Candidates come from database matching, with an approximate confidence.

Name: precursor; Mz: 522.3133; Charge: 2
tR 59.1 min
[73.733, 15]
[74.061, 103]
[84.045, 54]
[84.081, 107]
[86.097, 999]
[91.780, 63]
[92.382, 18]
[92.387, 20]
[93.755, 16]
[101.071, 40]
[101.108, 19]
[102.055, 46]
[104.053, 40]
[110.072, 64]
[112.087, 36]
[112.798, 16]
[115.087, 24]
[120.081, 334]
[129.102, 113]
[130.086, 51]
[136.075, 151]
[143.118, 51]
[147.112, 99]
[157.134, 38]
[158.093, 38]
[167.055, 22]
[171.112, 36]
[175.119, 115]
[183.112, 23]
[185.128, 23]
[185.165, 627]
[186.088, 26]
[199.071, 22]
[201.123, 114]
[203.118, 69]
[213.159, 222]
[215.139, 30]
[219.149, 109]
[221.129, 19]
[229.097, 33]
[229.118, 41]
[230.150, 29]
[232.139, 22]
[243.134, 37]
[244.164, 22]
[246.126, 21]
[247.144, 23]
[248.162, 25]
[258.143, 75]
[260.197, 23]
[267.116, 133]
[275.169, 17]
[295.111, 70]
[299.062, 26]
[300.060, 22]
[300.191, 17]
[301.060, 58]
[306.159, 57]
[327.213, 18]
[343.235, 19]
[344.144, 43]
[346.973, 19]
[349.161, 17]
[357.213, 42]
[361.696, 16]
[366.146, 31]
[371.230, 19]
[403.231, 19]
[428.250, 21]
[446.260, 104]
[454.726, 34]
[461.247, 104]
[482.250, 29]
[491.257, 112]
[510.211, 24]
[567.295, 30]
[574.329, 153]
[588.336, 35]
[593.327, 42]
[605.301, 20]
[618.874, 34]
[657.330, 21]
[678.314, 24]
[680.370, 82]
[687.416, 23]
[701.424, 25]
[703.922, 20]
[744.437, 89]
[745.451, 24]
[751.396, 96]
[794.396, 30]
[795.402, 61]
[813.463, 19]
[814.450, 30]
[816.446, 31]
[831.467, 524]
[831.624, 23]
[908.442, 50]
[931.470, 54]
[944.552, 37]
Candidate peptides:
1) VISGILTQGR: 99%
Modifications: none
Precursor mass error: -1.4 ppm
Share of listed intensity explained: 52%
Cleavages seen: 8 of 9
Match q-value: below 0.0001
Taxon: Mus musculus
Peak identities:
mz,ion
74.061,imm(T)
84.045,imm(Q-NH3)
86.097,imm(L/I)
101.071,imm(Q)
112.087,imm(R-NH3)
143.118,internal GI-CO
158.093,y1-NH3
171.112,internal GI
175.119,y1
183.112,internal IS-H2O
185.165,a2
186.088,internal QG
201.123,internal IS
213.159,b2
215.139,internal LT
232.139,y2
258.143,internal ISG
300.191,b3
357.213,b4
371.230,internal ISGI
461.247,y4
574.329,y5
687.416,y6
744.437,y7
813.463,y8-H2O
831.467,y8
944.552,y9
Probably mixed in: M[+15.9949]FASFPTTK (2+), giving y1 147.112, y2 248.162, b2 295.111, b3 366.146, y4 446.260, y5 593.327, y7 751.396

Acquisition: Sample species: Mus musculus. Peptides were produced with trypsin as the protease. MS instrument: Q Exactive | fragmentation: HCD.